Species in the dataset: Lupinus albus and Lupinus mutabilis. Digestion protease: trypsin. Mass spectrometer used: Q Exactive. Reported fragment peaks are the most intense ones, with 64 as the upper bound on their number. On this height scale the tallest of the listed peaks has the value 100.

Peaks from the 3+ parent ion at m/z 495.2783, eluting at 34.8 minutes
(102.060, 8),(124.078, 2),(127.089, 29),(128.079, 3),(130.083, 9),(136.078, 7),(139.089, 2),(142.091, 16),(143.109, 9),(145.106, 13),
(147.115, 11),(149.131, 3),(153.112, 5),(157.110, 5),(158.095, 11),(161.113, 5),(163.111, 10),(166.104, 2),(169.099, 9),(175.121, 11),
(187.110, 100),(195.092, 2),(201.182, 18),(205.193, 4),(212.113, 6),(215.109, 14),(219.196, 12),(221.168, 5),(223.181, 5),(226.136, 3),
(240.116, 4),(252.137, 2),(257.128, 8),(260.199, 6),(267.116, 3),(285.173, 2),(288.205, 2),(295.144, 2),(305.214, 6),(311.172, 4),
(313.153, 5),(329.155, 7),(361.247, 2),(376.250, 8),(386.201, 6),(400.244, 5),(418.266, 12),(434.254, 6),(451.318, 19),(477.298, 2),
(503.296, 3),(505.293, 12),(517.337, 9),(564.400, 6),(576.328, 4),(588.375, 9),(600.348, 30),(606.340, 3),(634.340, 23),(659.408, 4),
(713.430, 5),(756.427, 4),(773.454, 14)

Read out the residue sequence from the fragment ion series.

Precursor at m/z 495.2783 and 3+, hence neutral mass 1482.813 Da.

y ladder as read from the C-terminus, with water plus a proton (19.018) as the base:
y1 175.121: +156.103 = R
y2 288.205: +113.084 = L/I
y4 503.296: +215.091 = a mass that would fit N + T, or Q + S
y5 600.348: +97.052 = P
y6 713.430: +113.082 = L/I
End of the y ladder to MH+: 770.39 = an unresolved gap

b ions, from the N-terminus, starting at a proton (1.007):
b1 376.250: +375.243 = A with the terminal +304.21
b2 505.293: +129.043 = E
b3 634.340: +129.047 = E

Between the cleavages of b 634.340 and y 713.430, by the precursor mass: 137.06 = H

Putting the steps together: [+304.2054]-AEEHLP<215.091>LR. This is not a full sequence. Mass does not tell L from I, so L stands for either.

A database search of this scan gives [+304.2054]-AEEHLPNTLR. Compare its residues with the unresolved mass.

The gap of 215.091 is NT, calculated 215.091.
The peptide's calculated mass is 1482.810 Da.

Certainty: firm
Matched peaks: 600.348 y5 | 634.340 b3 | 505.293 b2 | 175.121 y1 | 158.095 y1-NH3 | 376.250 b1 | 386.201 b4^2+ | 305.214 tag ion | 313.153 PNT internal | 713.430 y6 | 157.110 y1-H2O | 606.340 a3 | 503.296 y4 | 477.298 a2 | 288.205 y2